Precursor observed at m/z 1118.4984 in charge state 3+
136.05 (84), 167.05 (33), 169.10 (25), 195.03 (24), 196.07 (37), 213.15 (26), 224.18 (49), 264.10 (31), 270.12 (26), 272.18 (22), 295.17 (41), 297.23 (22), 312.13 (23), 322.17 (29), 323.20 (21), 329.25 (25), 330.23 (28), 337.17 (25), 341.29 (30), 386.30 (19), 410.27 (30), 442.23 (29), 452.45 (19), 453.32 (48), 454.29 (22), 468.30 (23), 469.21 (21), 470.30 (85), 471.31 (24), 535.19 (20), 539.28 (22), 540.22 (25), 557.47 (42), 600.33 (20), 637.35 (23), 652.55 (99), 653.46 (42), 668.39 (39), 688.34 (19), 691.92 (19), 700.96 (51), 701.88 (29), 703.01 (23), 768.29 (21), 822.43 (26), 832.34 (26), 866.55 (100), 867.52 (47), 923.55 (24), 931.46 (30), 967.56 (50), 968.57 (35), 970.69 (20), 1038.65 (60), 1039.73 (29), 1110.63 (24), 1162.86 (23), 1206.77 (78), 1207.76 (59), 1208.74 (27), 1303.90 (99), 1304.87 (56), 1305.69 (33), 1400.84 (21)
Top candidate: S(ph)PGAFDMSGVGGS(ph)LAESVGSPPPAATPTPTPPTR
Posterior probability: 0.35
Runners-up: S(ph)PGAFDMSGVGGSLAES(ph)VGSPPPAATPTPTPPTR (prob. 0.30); S(ph)PGAFDMSGVGGSLAESVGS(ph)PPPAATPTPTPPTR (prob. 0.30)
Positional isomers that this scan does not fully resolve.
Identified fragments, taking the likeliest candidate: 470.30 -> y(4)+ | 668.39 -> y(6)+ +PT | 866.55 -> y(8)+ +PT | 967.56 -> y(9)+ +T | 1038.65 -> y(10)+ +A | 1206.77 -> y(12)+ +PA | 1303.90 -> y(13)+ +P | 652.55 -> y(13)++ | 1400.84 -> y(14)+ +P | 700.96 -> y(14)++ | 822.43 -> y(17)++ +VGS | 322.17 -> b(3)+ +S(ph)PG | 540.22 -> b(5)+ +AF | 453.32 -> y(4)-NH3+ | 167.05 -> b(2)-H3PO4+ | 224.18 -> b(3)-H3PO4+ | 295.17 -> b(4)-H3PO4+ | 442.23 -> b(5)-H3PO4+ | 637.35 -> b(6)-H2O+ | 688.34 -> b(7)-H3PO4+ | 768.29 -> b(7)-H2O+ | 832.34 -> b(9)-H3PO4+ | 931.46 -> b(10)-H3PO4+ | 471.31 -> y(4)+ 13C | 867.52 -> y(8)+ 13C | 968.57 -> y(9)+ 13C | 1039.73 -> y(10)+ 13C | 1207.76 -> y(12)+ 13C | 1304.87 -> y(13)+ 13C

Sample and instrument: Sample: Mus musculus. Instrument of acquisition: Orbitrap Fusion Lumos. MS2 resolution: low (0.5 m/z tolerance).